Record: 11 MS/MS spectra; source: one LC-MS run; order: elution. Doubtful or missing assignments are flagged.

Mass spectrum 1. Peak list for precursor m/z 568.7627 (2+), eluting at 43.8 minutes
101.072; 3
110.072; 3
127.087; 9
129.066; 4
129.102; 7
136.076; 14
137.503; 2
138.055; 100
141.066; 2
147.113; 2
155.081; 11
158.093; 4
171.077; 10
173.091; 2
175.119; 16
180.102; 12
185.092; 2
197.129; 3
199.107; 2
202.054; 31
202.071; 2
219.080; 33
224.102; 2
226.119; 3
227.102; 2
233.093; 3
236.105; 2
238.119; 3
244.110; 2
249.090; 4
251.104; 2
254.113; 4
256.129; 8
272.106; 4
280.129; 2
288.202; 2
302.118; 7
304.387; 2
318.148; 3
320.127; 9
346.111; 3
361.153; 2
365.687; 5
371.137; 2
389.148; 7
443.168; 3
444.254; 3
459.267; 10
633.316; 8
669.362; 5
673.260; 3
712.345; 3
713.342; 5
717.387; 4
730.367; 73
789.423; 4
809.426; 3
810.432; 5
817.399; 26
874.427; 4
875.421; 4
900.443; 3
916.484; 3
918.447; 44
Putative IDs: {"AM(ox)TSPC(pam)GNIR": 0.90}
Modifications: oxidation on M2 and propionamide on C6
Chemical formula: C44H77N15O16S2
Precursor error: -0.5 ppm
Bonds covered: 7 of 9
Order not shown by the fragments: A1-M2, G7-N8
Marked peaks: b2-CH4SO = 155.081 | y1-NH3 = 158.093 | y1 = 175.119 | int. SP = 185.092 | b2 = 219.080 | int. PC(pam)-CO = 244.110 | int. M(ox)T = 249.090 | b3-CH4SO = 256.129 | int. PC(pam) = 272.106 | y2 = 288.202 | b3-H2O = 302.118 | b3 = 320.127 | y6++ = 365.687 | b4-H2O = 389.148 | int. PC(pam)GN = 443.168 | y4 = 459.267 | y5 = 633.316 | y6-NH3 = 713.342 | y6 = 730.367 | y7 = 817.399 | y8-H2O = 900.443 | y8 = 918.447

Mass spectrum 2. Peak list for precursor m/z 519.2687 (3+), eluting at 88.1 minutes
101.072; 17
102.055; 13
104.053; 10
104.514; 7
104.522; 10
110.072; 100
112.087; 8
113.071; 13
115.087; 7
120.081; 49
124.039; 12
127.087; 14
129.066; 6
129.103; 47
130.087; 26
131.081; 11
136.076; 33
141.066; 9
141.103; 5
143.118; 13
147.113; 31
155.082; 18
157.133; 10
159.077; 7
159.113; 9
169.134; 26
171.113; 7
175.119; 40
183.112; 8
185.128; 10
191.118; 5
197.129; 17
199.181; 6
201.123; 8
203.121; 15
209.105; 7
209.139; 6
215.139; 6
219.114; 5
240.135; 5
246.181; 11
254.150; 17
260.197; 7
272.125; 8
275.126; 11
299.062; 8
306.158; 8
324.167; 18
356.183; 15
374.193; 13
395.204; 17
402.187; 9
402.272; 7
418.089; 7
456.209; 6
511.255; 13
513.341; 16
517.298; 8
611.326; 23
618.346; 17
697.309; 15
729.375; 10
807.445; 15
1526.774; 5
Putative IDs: {"SVHAMGNLQTN(deam)GVVK": 0.80}
Marked peaks: imm Q = 101.072 | imm M = 104.053 | imm H = 110.072 | y1-H2O = 129.103 | y1-NH3 = 130.087 | y1 = 147.113 | a2 = 159.113 | y2 = 246.181 | int. N(deam)GV = 272.125 | b3-H2O = 306.158 | b3 = 324.167 | b4 = 395.204 | y4 = 402.272 | y5 = 517.298 | y6 = 618.346 | b7 = 697.309 | y7-NH3 = 729.375

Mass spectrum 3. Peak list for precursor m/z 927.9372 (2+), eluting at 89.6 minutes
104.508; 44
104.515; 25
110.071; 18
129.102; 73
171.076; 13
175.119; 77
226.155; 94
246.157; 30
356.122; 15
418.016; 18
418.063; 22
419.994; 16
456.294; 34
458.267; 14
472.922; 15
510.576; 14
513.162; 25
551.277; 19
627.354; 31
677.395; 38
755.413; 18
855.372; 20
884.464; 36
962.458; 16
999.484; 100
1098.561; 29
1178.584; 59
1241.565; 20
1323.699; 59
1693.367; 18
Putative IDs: {"GGGDDEPKVDEQGNPLAR picked at isotope +1": 0.99}
Modifications: none
Chemical formula: C75H120N24O31
Bonds covered: 9 of 17
Order not shown by the fragments: G1-E6, P7-K8, G13-N14, P15-L16
Marked peaks: y1 = 175.119 | int. PK = 226.155 | y2 = 246.157 | y4 = 456.294 | b6-H2O = 513.162 | y6 = 627.354 | y7 = 755.413 | b9 = 855.372 | y8 = 884.464 | y9 = 999.484 | y10 = 1098.561 | y12 = 1323.699

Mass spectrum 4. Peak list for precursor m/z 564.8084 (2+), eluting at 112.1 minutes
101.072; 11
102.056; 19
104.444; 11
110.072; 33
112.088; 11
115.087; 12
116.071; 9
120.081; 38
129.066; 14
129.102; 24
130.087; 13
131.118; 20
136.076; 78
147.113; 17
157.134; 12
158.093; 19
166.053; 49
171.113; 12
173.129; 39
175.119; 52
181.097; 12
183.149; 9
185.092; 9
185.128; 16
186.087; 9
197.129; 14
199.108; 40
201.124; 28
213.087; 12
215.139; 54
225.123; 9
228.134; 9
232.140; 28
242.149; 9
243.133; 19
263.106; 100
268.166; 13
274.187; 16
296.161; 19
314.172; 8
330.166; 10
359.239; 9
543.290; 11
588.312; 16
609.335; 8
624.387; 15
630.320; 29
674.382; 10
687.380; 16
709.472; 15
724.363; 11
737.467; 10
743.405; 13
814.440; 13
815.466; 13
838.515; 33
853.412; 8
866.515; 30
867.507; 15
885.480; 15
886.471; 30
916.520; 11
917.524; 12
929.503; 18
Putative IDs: {"ELAAISPVDGR picked at isotope +1": 0.99}
Modifications: none
Chemical formula: C48H82N14O17
Bonds covered: 7 of 10
Order not shown by the fragments: E1-L2, P7-D9
Marked peaks: a1 = 102.056 | imm R-NH3 = 112.088 | y1-NH3 = 158.093 | y1 = 175.119 | a2 = 215.139 | b2-H2O = 225.123 | y2 = 232.140 | b2 = 243.133 | b3-H2O = 296.161 | b3 = 314.172 | y5 = 543.290 | y6 = 630.320 | y7 = 743.405 | y8 = 814.440 | y9 = 885.480

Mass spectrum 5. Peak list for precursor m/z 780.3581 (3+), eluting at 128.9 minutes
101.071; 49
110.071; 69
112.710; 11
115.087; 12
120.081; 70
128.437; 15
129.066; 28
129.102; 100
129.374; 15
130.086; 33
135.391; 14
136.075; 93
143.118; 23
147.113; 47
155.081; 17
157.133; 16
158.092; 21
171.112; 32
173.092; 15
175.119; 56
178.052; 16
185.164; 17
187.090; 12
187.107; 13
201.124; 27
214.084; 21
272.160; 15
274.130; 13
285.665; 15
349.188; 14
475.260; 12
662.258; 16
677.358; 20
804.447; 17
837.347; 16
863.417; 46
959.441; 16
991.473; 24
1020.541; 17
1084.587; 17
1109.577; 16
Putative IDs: {"KQ(deam)DYAGVFM(ox)YQQGESIQSSR": 0.30, "KQDYAGVFM(ox)YQ(deam)QGESIQSSR": 0.30, "KQDYAGVFM(ox)YQQGESIQSSR picked at isotope +1": 0.05}
A deamidated peptide is hard to tell from a heavier isotope of the unmodified one.
Marked peaks (first sequence): imm Q = 101.071 | imm F = 120.081 | imm Y = 136.075 | y1-NH3 = 158.092 | y1 = 175.119 | b3++ = 187.090 | y3 = 349.188 | y6 = 677.358 | y8 = 863.417 | y9 = 991.473

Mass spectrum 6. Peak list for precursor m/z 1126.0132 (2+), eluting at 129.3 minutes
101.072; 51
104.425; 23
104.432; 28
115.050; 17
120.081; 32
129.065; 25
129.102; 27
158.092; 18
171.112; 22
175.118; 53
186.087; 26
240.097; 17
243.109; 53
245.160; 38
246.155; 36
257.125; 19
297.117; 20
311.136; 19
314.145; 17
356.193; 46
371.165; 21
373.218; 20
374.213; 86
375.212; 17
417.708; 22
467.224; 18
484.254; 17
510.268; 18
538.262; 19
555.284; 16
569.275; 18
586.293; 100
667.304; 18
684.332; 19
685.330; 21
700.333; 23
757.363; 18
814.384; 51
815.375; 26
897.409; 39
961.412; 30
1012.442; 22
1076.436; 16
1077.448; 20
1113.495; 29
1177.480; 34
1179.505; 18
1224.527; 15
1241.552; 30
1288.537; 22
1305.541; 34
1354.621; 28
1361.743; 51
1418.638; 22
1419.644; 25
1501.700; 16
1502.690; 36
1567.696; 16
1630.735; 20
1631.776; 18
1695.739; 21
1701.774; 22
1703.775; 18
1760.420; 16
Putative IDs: {"LGGQQAEFLQTDM(ox)GGNPDQAR picked at isotope +2": 0.99}
Modifications: oxidation on M13
Chemical formula: C92H145N29O35S
Bonds covered: 17 of 20
Order not shown by the fragments: L1-G2, G3-Q4, P17-D18
Marked peaks: imm Q = 101.072 | int. GG = 115.050 | imm F = 120.081 | y1-NH3 = 158.092 | b2 = 171.112 | y1 = 175.118 | int. GQ = 186.087 | int. GGQ = 243.109 | y2 = 246.155 | int. QQ = 257.125 | int. GQQ = 314.145 | b4 = 356.193 | int. GGQQ = 371.165 | y3 = 374.213 | b5-NH3 = 467.224 | b5 = 484.254 | b6-NH3 = 538.262 | b6 = 555.284 | y5-NH3 = 569.275 | y5 = 586.293 | b7-NH3 = 667.304 | b7 = 684.332 | b7 13C = 685.330 | y6 = 700.333 | y7 = 757.363 | y8 = 814.384 | y9-CH4SO = 897.409 | y9 = 961.412 | y10-CH4SO = 1012.442 | y10 = 1076.436 | y10 13C = 1077.448 | y11-CH4SO = 1113.495 | y11 = 1177.480 | y12-CH4SO = 1241.552 | y12-NH3 = 1288.537 | y12 = 1305.541 | y13 = 1418.638 | y13 13C = 1419.644 | y14-CH4SO = 1501.700 | y15-CH4SO = 1630.735 | y16-CH4SO = 1701.774

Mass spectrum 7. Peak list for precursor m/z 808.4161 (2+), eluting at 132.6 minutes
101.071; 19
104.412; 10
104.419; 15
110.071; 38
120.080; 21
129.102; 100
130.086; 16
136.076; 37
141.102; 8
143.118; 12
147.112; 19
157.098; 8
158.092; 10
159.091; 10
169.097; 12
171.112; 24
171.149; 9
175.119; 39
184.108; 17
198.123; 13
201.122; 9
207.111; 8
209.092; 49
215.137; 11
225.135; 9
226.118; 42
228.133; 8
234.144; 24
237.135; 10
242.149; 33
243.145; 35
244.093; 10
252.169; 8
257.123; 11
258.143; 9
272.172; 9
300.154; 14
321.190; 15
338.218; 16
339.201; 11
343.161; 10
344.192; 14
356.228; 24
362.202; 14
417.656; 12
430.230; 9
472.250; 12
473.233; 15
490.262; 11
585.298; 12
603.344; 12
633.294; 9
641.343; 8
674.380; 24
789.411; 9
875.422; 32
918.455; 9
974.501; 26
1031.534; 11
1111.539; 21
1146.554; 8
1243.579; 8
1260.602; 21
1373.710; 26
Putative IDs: {"GLAYVHVIEGATGGDR picked at isotope +1": 0.85}
Modifications: none
Chemical formula: C70H111N21O23
Bonds covered: 7 of 15
Order not shown by the fragments: G1-L2, Y4-V5, I8-E9, G10-D15
Marked peaks: imm H = 110.071 | imm Y = 136.076 | a2 = 143.118 | y1-NH3 = 158.092 | b2 = 171.112 | y1 = 175.119 | b3 = 242.149 | int. IEG = 300.154 | y7 = 633.294 | b6 = 641.343 | y9 = 875.422 | y10 = 974.501 | y11 = 1111.539

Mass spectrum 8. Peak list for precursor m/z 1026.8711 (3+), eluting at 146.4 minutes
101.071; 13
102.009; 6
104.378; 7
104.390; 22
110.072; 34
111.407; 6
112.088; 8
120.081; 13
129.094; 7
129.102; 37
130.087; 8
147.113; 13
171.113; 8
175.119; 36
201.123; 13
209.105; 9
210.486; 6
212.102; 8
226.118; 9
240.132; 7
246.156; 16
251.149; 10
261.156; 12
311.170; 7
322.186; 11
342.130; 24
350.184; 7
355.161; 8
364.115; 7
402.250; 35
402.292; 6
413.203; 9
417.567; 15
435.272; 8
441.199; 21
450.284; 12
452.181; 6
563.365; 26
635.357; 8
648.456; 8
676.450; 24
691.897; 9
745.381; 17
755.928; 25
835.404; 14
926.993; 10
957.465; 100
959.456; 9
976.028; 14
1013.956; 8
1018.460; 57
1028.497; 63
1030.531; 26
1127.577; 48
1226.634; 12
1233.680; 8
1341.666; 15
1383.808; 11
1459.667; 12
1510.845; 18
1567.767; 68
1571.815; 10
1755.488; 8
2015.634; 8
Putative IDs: {"KLAHILPNHSTGIQPEDVVAPDEVDQVR picked at isotope +1": 0.99}
Modifications: none
Chemical formula: C134H217N39O44
Bonds covered: 14 of 27
Order not shown by the fragments: K1-H4, P7-G12, P15-E16, P21-D22, E23-D25, Q26-V27
Marked peaks: imm Q = 101.071 | imm H = 110.072 | imm R-NH3 = 112.088 | int. GI = 171.113 | y1 = 175.119 | int. AH = 209.105 | int. PN = 212.102 | int. QP = 226.118 | int. HI = 251.149 | int. LAH = 322.186 | int. PED = 342.130 | int. QPE = 355.161 | y3 = 402.250 | b8-H2O++ = 435.272 | int. PEDV = 441.199 | b4 = 450.284 | b5 = 563.365 | b12++ = 635.357 | a6 = 648.456 | b6 = 676.450 | b13++ = 691.897 | y6 = 745.381 | b14++ = 755.928 | y8 = 957.465 | b18++ = 976.028 | y9 = 1028.497 | y10 = 1127.577 | y11 = 1226.634 | y12 = 1341.666 | b14 = 1510.845 | y14 = 1567.767

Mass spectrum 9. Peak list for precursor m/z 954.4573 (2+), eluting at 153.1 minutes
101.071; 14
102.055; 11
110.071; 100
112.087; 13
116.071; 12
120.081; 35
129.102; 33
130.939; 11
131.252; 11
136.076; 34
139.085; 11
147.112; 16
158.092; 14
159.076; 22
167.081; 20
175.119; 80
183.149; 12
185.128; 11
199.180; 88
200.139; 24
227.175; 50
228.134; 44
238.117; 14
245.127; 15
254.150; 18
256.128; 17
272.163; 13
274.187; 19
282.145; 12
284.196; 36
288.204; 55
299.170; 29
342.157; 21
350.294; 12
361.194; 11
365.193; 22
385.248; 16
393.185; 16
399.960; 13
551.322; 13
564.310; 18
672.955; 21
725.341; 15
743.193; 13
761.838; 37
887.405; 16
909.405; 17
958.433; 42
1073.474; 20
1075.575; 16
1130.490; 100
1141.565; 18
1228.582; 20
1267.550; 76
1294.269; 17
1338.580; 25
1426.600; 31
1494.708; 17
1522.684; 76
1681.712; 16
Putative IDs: {"LLGTPSAHGDAYC(cam)FELR picked at isotope +1": 0.99}
Modifications: carbamidomethylation on C13
Chemical formula: C84H127N23O26S
Bonds covered: 12 of 16
Order not shown by the fragments: P5-S6, Y12-C13, F14-E15
Marked peaks: imm E = 102.055 | imm H = 110.071 | imm R-NH3 = 112.087 | imm F = 120.081 | imm Y = 136.076 | y1-NH3 = 158.092 | int. GT = 159.076 | y1 = 175.119 | a2 = 199.180 | b2 = 227.175 | int. GTP-H2O = 238.117 | int. GTP = 256.128 | b3 = 284.196 | y2 = 288.204 | b4 = 385.248 | int. PSAH = 393.185 | b6-H2O = 551.322 | y4 = 564.310 | y13++ = 761.838 | y6 = 887.405 | y7 = 958.433 | y8 = 1073.474 | y9 = 1130.490 | y10 = 1267.550 | y11 = 1338.580 | y13 = 1522.684

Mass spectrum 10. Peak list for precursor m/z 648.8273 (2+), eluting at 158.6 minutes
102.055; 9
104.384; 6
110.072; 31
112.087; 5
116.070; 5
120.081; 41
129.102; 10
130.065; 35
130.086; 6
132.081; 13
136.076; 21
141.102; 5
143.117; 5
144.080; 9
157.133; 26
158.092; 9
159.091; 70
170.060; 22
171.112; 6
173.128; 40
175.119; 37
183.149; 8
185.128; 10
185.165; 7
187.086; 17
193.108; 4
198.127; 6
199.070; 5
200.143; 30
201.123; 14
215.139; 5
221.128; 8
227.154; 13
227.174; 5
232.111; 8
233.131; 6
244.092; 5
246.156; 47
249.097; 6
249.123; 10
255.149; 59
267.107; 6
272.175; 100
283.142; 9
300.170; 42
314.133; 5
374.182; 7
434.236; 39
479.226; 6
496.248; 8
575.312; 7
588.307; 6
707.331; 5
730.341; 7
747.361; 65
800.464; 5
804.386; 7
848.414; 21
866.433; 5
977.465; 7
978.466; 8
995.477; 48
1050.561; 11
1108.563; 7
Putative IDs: {"WLFTPTDSATR picked at isotope +2": 0.99}
Modifications: none
Chemical formula: C59H87N15O18
Bonds covered: 6 of 10
Order not shown by the fragments: P5-D7, S8-T10
Marked peaks: imm R-NH3 = 112.087 | imm F = 120.081 | y1-NH3 = 158.092 | imm W = 159.091 | y1 = 175.119 | int. FT-CO = 221.128 | int. FT = 249.123 | a2 = 272.175 | b2 = 300.170 | int. PTD = 314.133 | y7++ = 374.182 | y4 = 434.236 | y7-NH3 = 730.341 | y7 = 747.361 | y8 = 848.414 | y9-H2O = 977.465 | y9-H2O 13C = 978.466 | y9 = 995.477 | y10 = 1108.563

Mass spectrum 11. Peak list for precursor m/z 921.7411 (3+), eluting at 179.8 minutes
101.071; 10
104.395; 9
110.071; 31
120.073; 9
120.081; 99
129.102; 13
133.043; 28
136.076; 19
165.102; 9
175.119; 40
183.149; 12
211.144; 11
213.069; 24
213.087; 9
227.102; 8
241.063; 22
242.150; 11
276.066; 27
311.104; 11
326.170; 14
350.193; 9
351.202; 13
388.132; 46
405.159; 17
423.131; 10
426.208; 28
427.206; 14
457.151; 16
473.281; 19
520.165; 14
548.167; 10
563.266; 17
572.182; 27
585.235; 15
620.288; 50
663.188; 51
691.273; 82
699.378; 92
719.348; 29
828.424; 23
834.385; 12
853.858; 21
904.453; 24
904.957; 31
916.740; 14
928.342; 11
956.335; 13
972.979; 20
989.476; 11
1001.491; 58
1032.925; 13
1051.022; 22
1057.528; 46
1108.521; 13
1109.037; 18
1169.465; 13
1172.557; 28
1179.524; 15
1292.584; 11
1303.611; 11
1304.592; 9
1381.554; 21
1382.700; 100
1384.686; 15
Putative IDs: {"C(pyrocam)PFC(cam)DVGHGRPDPLDTQEPENLAR": 0.75}
Marked peaks: imm Q = 101.071 | imm H = 110.071 | imm F = 120.081 | imm C(cam) = 133.043 | y1 = 175.119 | int. PL-CO = 183.149 | int. PL = 211.144 | a2 = 213.069 | int. PD = 213.087 | int. EP = 227.102 | b2 = 241.063 | int. C(cam)D = 276.066 | int. DPL = 326.170 | y6++ = 350.193 | b3 = 388.132 | int. PFC(cam) = 405.159 | int. FC(cam)D = 423.131 | int. GRPD = 426.208 | y4 = 473.281 | a4 = 520.165 | b4 = 548.167 | b10++ = 585.235 | b5 = 663.188 | b12++ = 691.273 | y6 = 699.378 | y7 = 828.424 | b15++ = 853.858 | y16++ = 904.453 | y16++ 13C = 904.957 | a8 = 928.342 | b8 = 956.335 | y17++ = 972.979 | y18++ = 1001.491 | b18++ = 1032.925 | y19++ = 1051.022 | y9 = 1057.528 | y20++ = 1108.521 | b10 = 1169.465 | y10 = 1172.557 | b12 = 1381.554 | y12 = 1382.700

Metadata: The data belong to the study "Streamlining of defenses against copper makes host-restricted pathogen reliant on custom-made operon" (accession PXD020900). The origin of the sample is Bordetella bronchiseptica. The sample: material: cells; medium: Stainer-Scholte medium. The enzyme used for digestion was trypsin. What were the spectra measured on? Q Exactive.